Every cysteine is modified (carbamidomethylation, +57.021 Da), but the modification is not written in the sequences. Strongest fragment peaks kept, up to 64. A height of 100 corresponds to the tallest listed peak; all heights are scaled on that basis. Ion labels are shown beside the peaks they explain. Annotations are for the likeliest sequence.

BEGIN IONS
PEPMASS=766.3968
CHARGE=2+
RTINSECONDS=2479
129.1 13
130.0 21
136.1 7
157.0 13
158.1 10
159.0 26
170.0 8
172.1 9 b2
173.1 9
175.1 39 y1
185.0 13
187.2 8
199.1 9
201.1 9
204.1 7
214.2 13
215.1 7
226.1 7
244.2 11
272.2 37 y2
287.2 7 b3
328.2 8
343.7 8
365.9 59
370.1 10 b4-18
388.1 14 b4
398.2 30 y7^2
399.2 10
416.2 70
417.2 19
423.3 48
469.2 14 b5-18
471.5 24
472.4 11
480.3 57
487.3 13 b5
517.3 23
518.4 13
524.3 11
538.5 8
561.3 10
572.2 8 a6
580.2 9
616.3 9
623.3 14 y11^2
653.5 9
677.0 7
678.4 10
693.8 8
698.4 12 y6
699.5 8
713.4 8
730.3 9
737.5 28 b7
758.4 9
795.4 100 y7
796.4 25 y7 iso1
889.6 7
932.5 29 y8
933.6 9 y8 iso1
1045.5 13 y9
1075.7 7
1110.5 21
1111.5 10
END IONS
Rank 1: NGDTVIHPPSLEPR
Conf.: secure, 99%
Alternatives: none close
Modifications: none | Theoretical neutral mass: 1530.7791 Da | Share of listed intensity explained: 37% | Bonds covered: 9 of 13 | Species: Mycolicibacterium smegmatis | Observed mass: 1530.779 Da | Residues whose order the peaks leave open: N1-G2, P9-E12

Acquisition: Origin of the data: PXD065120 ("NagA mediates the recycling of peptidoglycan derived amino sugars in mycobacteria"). The sample material stems from Mycolicibacterium smegmatis. The sample: material: whole cells; medium: Middlebrook 7H9; time: mid-exponential phase (OD600 0.8); genotype: nagA deletion mutant. Proteins were subjected to digestion with trypsin. The mass spectrometer was Orbitrap Fusion. MS2 resolution: low (0.5 m/z tolerance).